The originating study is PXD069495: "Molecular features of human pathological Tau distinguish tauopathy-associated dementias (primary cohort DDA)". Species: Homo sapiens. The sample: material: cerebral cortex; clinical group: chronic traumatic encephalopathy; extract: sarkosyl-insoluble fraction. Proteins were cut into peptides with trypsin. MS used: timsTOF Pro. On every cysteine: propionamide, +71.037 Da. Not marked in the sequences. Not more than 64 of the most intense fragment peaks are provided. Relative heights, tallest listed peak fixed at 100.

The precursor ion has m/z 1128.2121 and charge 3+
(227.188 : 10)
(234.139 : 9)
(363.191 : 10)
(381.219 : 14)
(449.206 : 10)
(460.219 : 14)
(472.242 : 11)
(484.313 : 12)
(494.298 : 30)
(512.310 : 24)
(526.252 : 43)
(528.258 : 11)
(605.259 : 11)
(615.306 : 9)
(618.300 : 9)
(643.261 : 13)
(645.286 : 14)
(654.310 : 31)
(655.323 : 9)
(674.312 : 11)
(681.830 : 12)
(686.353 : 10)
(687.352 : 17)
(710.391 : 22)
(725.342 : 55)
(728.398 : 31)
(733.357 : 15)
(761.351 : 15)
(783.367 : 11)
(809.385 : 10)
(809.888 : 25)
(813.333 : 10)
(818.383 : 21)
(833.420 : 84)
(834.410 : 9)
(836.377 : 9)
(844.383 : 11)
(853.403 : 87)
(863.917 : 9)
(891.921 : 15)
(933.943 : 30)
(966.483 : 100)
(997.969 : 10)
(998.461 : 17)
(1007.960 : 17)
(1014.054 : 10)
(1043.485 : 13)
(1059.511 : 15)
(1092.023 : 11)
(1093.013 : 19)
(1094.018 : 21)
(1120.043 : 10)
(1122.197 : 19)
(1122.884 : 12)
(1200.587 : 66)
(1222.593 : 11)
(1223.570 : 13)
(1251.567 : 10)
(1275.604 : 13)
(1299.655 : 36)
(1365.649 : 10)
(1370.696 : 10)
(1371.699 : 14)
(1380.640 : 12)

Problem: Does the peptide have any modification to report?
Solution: None to report.

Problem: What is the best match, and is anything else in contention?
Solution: SPLTICFPEYTGPSAFTEAVAYIQAQYESK, 0.99

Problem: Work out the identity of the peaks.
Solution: 363.191 y3, 381.219 b4-H2O, 484.313 a5, 494.298 b5-H2O, 512.310 b5, 526.252 y4, 645.286 int(PEYTGP), 654.310 y5, 686.353 b6, 725.342 y6, 833.420 b7, 836.377 y7-NH3, 853.403 y7, 966.483 y8, 1059.511 b9, 1122.197 precursor-H2O+++, 1200.587 y10, 1222.593 b10, 1275.604 y23++, 1299.655 y11, 1370.696 y12, 1371.699 y12 13C, 1380.640 b12

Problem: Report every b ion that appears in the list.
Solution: b5, b6, b7, b9, b10 and b12.

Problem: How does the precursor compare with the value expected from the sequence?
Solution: Error in ppm: +0.9 (calculated m/z 1128.2111).

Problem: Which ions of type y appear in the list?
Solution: y3, y4, y5, y6, y7, y8, y10, y11, y12 and y23.